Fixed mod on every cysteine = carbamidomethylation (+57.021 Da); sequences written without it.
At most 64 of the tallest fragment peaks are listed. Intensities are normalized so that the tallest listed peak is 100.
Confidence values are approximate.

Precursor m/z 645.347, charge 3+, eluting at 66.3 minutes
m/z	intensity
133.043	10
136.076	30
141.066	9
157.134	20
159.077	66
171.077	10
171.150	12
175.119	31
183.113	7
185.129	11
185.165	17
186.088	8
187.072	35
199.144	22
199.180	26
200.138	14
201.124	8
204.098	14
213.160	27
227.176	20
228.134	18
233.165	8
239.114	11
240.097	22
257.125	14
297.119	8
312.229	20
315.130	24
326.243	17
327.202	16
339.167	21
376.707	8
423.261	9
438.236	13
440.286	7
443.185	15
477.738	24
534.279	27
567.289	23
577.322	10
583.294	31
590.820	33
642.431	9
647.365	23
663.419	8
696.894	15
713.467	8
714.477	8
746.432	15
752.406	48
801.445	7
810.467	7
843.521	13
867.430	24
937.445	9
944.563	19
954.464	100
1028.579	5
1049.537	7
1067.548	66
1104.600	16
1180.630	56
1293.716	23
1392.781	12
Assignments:
y1	175.119
y4	567.289
y6	752.406
y6 2+	376.707
y7	867.430
y8	954.464
y8 2+	477.738
y9	1067.548
y9 2+	534.279
y10	1180.630
y10 2+	590.820
y11	1293.716
y11 2+	647.365
y12	1392.781
y12 2+	696.894
y13 2+	746.432
y14 2+	810.467
b2	187.072
b3	315.130
b4	443.185
y8-NH3	937.445
y9-H2O	1049.537
y14-H2O 2+	801.445
b3-H2O	297.119
a2	159.077
int. VV-CO	171.150
int. IS-H2O	183.113
int. VI-CO	185.165
int. VV	199.144
int. IL-CO	199.180
int. QV-CO	200.138
int. IS	201.124
int. VI	213.160
int. IL	227.176
int. QV	228.134
int. QQ	257.125
int. VVI	312.229
int. VIL	326.243
int. QVV	327.202
int. QVVI	440.286
imm. Y	136.076
Suggested sequence: DAQQVVILISDGKYTQR 0.99
Mods: none
Theoretical neutral mass: 1933.0269 Da
Matched intensity: 77%
Bonds covered: 12 of 16
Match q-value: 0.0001
Protein: C3/C5 convertase (DPMN_149288, A0A9D4FB33)
Location: 368-384
Protein's organism: Dreissena polymorpha
Precursor neutral mass: 1933.019 Da

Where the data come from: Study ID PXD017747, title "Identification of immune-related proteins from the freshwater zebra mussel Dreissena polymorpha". The sample material stems from Dreissena polymorpha. Digest: trypsin. The peptides were measured on Q Exactive HF.